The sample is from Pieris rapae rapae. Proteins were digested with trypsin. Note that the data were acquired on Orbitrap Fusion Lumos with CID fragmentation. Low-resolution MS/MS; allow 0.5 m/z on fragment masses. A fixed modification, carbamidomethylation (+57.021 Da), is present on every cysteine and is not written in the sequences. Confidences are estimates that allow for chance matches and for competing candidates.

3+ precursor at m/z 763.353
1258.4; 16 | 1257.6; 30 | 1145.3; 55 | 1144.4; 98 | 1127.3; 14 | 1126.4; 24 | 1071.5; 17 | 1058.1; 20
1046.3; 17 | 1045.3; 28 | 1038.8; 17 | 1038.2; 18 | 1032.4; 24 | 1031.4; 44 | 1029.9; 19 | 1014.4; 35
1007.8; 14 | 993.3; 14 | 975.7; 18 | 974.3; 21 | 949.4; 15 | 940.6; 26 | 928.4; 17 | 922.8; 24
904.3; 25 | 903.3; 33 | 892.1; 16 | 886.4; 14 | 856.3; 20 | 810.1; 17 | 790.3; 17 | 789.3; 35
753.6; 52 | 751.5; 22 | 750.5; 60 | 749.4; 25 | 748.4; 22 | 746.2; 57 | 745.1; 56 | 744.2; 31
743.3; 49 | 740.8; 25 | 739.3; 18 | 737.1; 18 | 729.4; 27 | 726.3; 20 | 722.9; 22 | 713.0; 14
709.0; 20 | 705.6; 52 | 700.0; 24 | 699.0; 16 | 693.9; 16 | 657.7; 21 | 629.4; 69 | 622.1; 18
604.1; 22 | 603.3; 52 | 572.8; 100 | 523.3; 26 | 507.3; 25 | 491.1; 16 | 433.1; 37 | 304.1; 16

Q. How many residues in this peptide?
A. Residues: 20.

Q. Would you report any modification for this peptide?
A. No modifications to list.

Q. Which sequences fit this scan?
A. TQDFGDYFAVIQNGEGLEER
P(correct): 99%
Lower-ranked matches: none found

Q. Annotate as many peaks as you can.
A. 304.1 -> y2; 433.1 -> y3; 603.3 -> y5; 789.3 -> y7; 903.3 -> y8; 1031.4 -> y9; 622.1 -> y11++; 657.7 -> y12++; 1029.9 -> y18++; 974.3 -> b8; 1045.3 -> b9; 1257.6 -> b11; 629.4 -> b11++; 750.5 -> b13++; 928.4 -> b17++; 886.4 -> y8-NH3; 1014.4 -> y9-NH3; 572.8 -> y10++ or b10++; 1126.4 -> b10-H2O or y10-H2O; 1144.4 -> b10 or y10; 604.1 -> y5 M+1; 790.3 -> y7 M+1; 1032.4 -> y9 M+1; 1046.3 -> b9 M+1; 1258.4 -> b11 M+1

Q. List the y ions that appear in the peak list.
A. y2, y3, y5, y7, y8, y9, y11, y12 and y18.

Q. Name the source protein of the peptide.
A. Uncharacterized protein (PIBRA_LOCUS9432, A0A9P0TKD3, Pieris brassicae), residues 449 to 468; number of other genes with the same peptide: 1.

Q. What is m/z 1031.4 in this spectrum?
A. m/z 1031.4: y9, the last 9 residues (QNGEGLEER), charge 1+.